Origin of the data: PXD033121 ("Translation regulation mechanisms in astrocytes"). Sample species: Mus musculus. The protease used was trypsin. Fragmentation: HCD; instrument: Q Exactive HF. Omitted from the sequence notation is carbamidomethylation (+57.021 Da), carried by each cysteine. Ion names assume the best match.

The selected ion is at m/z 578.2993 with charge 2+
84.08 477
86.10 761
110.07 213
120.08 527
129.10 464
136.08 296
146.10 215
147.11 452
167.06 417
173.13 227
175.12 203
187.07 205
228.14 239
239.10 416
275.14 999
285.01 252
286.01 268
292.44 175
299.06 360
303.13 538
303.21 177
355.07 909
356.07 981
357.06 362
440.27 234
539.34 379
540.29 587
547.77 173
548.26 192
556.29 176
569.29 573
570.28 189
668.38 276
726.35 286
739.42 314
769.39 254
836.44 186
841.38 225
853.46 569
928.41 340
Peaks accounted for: 147.11 y1 +K, 303.21 y2 +R, 440.27 y3 +H, 539.34 y4 +V, 668.38 y5 +E, 739.42 y6 +A, 853.46 y7 +N, 303.13 b2 +[Delta:H(2)C(2)]-EF, 129.10 y1-H2O, 836.44 y7-NH3, 275.14 a2, 569.29 precursor-H2O(2+), 84.08 K-NH3 immonium, 110.07 H immonium, 120.08 F immonium
Best match: [Delta:H(2)C(2)]-EFNAEVHRK, probability 90%
Theoretical neutral mass: 1154.5833 Da
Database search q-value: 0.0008
Source protein: Large ribosomal subunit protein uL18 (Rpl5, P47962)
Location: 189-197
Species: Mus musculus